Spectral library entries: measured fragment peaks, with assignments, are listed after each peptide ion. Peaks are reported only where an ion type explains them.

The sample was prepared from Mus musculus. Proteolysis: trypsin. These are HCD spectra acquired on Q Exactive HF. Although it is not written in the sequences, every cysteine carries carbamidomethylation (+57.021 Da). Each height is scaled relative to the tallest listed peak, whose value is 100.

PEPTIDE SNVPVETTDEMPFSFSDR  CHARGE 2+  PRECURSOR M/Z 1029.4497
<pre>
• 120.080,6 [imm. F]
• 169.133,49 [internal VP-CO]
• 175.118,33 [y1]
• 197.128,36 [internal VP]
• 202.082,100 [b2]
• 301.149,13 [b3]
• 326.169,37 [internal PVE]
• 377.176,9 [y3]
• 427.218,10 [internal PVET]
• 524.241,9 [y4]
• 611.275,11 [y5]
• 643.291,6 [internal PVETTD]
• 855.396,72 [y7]
• 986.438,22 [y8]
• 1115.479,18 [y9]
• 1230.516,17 [y10]
• 1331.559,24 [y11]
• 1432.603,32 [y12]
• 1543.636,5 [y13-H2O]
• 1561.642,29 [y13]
• 1757.774,47 [y15]
</pre>
Estimated probability: 0.99

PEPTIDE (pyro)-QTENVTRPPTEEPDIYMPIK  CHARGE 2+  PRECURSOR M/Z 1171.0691
<pre>
• 129.102,25 [y1-H2O]
• 130.086,7 [y1-NH3]
• 136.076,27 [imm. Y]
• 147.112,41 [y1]
• 183.149,30 [internal PI-CO]
• 201.123,6 [internal VT]
• 211.144,17 [internal PI]
• 213.087,6 [b2]
• 244.093,29 [internal EN]
• 260.196,7 [y2]
• 326.170,7 [internal PDI]
• 357.249,100 [y3]
• 456.176,5 [b4]
• 488.289,21 [y4]
• 555.240,7 [b5]
• 651.351,13 [y5]
• 764.429,11 [y6]
• 812.385,36 [b7]
• 1365.608,29 [b12]
• 1577.713,37 [b14]
• 1690.769,16 [b15]
• 1956.897,16 [a17]
• 1984.897,39 [b17]
</pre>
Estimated probability: 0.99